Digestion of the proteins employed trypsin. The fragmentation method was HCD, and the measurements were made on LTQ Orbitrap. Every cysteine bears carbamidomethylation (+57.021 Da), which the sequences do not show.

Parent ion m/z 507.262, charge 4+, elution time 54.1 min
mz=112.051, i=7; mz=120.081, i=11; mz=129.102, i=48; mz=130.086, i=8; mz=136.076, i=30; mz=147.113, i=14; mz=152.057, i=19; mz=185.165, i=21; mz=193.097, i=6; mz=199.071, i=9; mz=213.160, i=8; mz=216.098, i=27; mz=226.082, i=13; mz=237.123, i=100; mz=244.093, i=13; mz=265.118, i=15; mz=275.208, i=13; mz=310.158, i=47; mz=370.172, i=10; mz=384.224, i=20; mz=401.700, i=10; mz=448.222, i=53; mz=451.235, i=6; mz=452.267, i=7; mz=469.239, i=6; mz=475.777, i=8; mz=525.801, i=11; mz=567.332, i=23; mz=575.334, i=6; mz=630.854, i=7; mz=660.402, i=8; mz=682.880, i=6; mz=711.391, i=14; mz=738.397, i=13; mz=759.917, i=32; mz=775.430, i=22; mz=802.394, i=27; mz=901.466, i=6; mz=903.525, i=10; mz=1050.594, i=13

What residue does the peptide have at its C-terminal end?
That is lysine (K).

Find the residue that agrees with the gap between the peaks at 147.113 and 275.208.
Gap of 128.095 observed, consistent with residue mass 128.095 for lysine (K).

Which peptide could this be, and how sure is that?
1. TYNEPGSQVFKDANSIKK - 99%

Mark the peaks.
120.081 imm. F; 129.102 y1-H2O; 130.086 y1-NH3; 136.076 imm. Y; 147.113 y1; 216.098 SQ internal; 226.082 NE-H2O internal; 237.123 a2; 244.093 NE internal; 265.118 b2; 275.208 y2; 370.172 PGSQ internal; 452.267 y8^2; 469.239 PGSQV internal; 525.801 y9^2; 575.334 y10^2; 630.854 y11-NH3^2; 660.402 y6; 682.880 y12^2; 711.391 y13^2; 759.917 y14^2; 775.430 y7; 903.525 y8; 1050.594 y9

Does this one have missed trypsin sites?
Yes: after K11 and K17 (2 in all).

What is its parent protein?
Protein polybromo-1 (Pbrm1, Q8BSQ9), residues 261 to 278.